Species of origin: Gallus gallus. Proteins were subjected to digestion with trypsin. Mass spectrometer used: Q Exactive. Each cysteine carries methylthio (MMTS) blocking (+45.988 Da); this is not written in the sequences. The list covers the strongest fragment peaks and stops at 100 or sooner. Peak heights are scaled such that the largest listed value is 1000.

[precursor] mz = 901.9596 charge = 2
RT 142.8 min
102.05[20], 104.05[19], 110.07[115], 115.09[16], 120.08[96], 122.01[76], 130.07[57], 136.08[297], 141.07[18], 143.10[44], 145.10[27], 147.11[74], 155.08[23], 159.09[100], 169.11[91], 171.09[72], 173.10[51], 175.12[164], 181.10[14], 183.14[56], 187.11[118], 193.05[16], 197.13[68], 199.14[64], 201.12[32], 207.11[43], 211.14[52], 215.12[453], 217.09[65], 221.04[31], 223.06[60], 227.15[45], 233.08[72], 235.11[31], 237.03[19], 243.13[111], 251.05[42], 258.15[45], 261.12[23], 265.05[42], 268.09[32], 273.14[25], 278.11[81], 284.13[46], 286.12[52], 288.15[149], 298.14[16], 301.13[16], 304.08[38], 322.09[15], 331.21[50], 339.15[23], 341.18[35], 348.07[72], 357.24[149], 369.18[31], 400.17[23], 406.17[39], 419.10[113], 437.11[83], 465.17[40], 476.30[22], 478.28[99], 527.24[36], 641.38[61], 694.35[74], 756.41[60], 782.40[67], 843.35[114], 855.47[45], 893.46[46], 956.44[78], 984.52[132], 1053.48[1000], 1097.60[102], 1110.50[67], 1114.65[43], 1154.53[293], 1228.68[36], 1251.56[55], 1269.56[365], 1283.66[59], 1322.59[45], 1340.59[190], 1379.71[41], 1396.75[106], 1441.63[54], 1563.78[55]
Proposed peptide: ELYNWLEVDFHPLK
Probability correct: 99%
PTMs: none
Formula: C87H123N19O23
Calculated monoisotopic mass: 1801.9039 Da
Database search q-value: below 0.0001
From protein: Eukaryotic translation initiation factor 3 subunit A (EIF3A, A0A8V0XE72)
Location: 389-402
Residues whose order the peaks leave open: E1-L2, Y3-N4, F10-H11, P12-L13
Fragment ions: {"immonium Y": 136.08, "y3": 357.24, "y8": 984.52, "immonium H": 110.07, "b2": 243.13, "y9": 1097.60, "immonium W": 159.09, "immonium F": 120.08, "y1": 147.11, "y5": 641.38, "y6": 756.41, "y10": 1283.66, "p-NH3++": 893.46, "y7": 855.47, "y11-H2O": 1379.71, "y4-H2O": 476.30, "a1": 102.05}
Probable second peptide in the scan: VDCTADTPLCSEFGVR (2+), giving y1 175.12, y3 331.21, y4 478.28, y6 694.35, y7 843.35, y8 956.44, y9 1053.48, y10 1154.53, y11 1269.56, y12 1340.59